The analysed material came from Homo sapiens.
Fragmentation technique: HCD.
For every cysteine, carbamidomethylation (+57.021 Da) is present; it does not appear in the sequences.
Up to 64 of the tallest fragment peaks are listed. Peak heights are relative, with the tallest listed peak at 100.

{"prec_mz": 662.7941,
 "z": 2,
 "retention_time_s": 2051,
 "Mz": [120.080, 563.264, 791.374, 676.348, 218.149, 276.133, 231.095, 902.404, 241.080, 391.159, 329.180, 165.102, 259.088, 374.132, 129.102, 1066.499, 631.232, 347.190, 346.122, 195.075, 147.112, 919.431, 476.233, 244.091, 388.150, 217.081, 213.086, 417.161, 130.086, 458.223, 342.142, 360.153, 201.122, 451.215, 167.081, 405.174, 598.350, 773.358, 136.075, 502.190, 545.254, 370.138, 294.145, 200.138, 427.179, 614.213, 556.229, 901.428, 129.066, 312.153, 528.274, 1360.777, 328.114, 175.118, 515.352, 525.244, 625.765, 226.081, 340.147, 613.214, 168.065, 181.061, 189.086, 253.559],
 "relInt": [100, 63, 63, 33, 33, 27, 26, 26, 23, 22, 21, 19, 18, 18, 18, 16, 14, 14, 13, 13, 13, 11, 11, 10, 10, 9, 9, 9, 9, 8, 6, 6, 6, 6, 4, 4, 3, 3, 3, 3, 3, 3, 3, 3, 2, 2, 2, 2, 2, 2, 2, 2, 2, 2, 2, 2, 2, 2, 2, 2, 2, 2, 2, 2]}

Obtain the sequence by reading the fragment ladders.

A precursor at m/z 662.7941 with charge 2+ means a neutral mass of 1323.574 Da.

y series, read from the C-terminus, starting from water plus a proton (19.018):
y1 147.112: +128.094 = K
y2 218.149: +71.037 = A
y3 347.190: +129.041 = E
y4 476.233: +129.043 = E
y5 563.264: +87.031 = S
y6 676.348: +113.084 = L/I
y7 791.374: +115.026 = D
y8 919.431: +128.057 = Q
y9 1066.499: +147.068 = F
Mass difference, last y ion to MH+: 258.08 = a gap consistent with E + E

What the steps support is <258.08>FQDLSEEAK; they leave the rest open. Leu and Ile weigh the same, so both are written L.

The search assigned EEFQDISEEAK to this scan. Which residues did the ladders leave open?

- EE: calculated 258.085, observed 258.08
The peptide's calculated mass is 1323.583 Da.

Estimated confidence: 0.99
Interpreted peaks: y1 = 147.112, y2 = 218.149, y3 = 347.190, y4 = 476.233, y5 = 563.264, y6 = 676.348, y7 = 791.374, y8 = 919.431, y9 = 1066.499, b2 = 259.088, y1-H2O = 129.102, y1-NH3 = 130.086, y2-H2O = 200.138, y2-NH3 = 201.122, y3-H2O = 329.180, y4-H2O = 458.223, y5-H2O = 545.254, y7-H2O = 773.358, y8-H2O = 901.428, y8-NH3 = 902.404, y8-H2O++ = 451.215, y9-NH3++ = 525.244, b2-H2O = 241.080, b3-H2O = 388.150, b5-H2O = 631.232, a2 = 231.095, SE-CO internal = 189.086, SE internal = 217.081, QD internal = 244.091, FQ internal = 276.133, SEE-H2O internal = 328.114, SEE internal = 346.122, FQD internal = 391.159, EFQ internal = 405.174, SEEA internal = 417.161, immonium F = 120.080